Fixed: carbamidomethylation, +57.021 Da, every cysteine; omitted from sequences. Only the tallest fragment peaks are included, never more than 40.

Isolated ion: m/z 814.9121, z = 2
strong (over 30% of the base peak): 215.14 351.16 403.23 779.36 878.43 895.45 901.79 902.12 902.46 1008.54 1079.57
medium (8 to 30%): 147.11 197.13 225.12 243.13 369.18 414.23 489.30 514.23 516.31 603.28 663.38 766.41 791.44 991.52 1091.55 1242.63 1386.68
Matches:
* ELGSYALENYTQIK (confidence 0.99)
PTMs: none
Calculated mass: 1627.8094 Da
Error: +0.2 ppm
Intensity explained: 58%
Peak assignments: y1 147.11, a2 215.14, b2-H2O 225.12, b2 243.13, b4-H2O 369.18, y4 489.30, b6-H2O 603.28, y6 766.41, y7-NH3 878.43, y7 895.45, y8-NH3 991.52, y8 1008.54, y9 1079.57, y10 1242.63, y12 1386.68

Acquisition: Calculus demineralized in EDTA, SP3 protocol (GuHCl, TCEP, CAA, magnetic beads), trypsin digestion, C18 StageTip desalting; nanoACQUITY C18 HSS T3 nanoLC, Q Exactive DDA top-12 HCD, positive mode. The sample: extract: SP3 protein extraction, tryptic peptides. Proteins were subjected to digestion with trypsin. Instrument | Q Exactive.